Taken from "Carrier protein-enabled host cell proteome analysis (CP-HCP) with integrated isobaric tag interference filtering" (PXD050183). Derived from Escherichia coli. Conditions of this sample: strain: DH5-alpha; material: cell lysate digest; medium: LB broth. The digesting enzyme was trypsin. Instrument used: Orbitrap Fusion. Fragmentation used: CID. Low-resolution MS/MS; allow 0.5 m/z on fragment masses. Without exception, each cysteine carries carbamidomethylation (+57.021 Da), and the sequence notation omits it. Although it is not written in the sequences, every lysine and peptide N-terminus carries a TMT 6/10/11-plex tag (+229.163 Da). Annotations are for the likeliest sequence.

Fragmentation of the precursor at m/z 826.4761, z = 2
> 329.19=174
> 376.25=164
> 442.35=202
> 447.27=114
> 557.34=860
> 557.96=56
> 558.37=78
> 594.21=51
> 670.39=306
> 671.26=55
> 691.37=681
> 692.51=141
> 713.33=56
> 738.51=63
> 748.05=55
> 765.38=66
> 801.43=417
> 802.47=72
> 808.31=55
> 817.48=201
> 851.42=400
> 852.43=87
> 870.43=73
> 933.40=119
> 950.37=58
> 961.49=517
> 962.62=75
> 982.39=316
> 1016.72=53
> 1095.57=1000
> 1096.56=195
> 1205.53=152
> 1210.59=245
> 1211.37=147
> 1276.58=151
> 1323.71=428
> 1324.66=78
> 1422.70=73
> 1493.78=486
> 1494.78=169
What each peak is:
mz,ion
376.25,y1
447.27,y2
594.21,y3
691.37,y4
851.42,y5
982.39,y6
1095.57,y7
1210.59,y8
1323.71,y9
329.19,b1
442.35,b2
557.34,b3
670.39,b4
801.43,b5
961.49,b6
1205.53,b8
1276.58,b9
933.40,a6
817.48,p-H2O++
671.26,b4 M+1
692.51,y4 M+1
802.47,b5 M+1
852.43,y5 M+1
962.62,b6 M+1
1096.56,y7 M+1
1324.66,y9 M+1
Leading candidate: VIDLMCPFAK
Probability correct: 0.99
Alternatives: none
Modifications: only the fixed ones
Theoretical neutral mass: 1650.9243 Da
Precursor mass error: +8.1 ppm
Explained intensity: 83%
Bonds covered: 9 of 9
From protein: ATP synthase subunit beta (atpD, P0ABB6)
Residues: 133-142
Species: Escherichia coli
Residues the ladder does not order: none